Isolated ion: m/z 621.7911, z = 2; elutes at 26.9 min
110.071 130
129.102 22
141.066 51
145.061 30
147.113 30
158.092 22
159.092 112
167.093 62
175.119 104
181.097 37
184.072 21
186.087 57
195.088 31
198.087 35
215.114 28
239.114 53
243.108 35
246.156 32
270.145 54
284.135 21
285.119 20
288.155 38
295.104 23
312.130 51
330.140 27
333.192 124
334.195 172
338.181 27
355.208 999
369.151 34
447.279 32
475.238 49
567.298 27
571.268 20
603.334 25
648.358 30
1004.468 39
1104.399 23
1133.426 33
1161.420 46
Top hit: THAEVWEEGGK (very likely, 90%)
Chemical formula: C54H79N15O19
Mass error: -0.0 ppm
Cleavages seen: 3 of 10
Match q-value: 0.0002
From protein: FOG: FHA domain (A0A0F7SUG3)
Protein positions: 80-90
Organism: Phaffia rhodozyma
Neutral mass: 1241.568 Da
Peak annotations: y1 (147.11), y9 (1004.47), y10^2+ (571.27), b2 (239.11), y1-H2O (129.10), imm. H (110.07), imm. W (159.09)

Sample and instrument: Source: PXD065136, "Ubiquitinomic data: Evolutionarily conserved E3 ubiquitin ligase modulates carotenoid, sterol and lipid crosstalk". The material is from Phaffia rhodozyma. Conditions of this sample: strain: CBS 6938; material: cells; time: 12 h culture; extract: K-ε-GG ubiquitin remnant peptide enrichment. Protease used: trypsin. Recorded with HCD fragmentation (instrument: Q Exactive HF-X).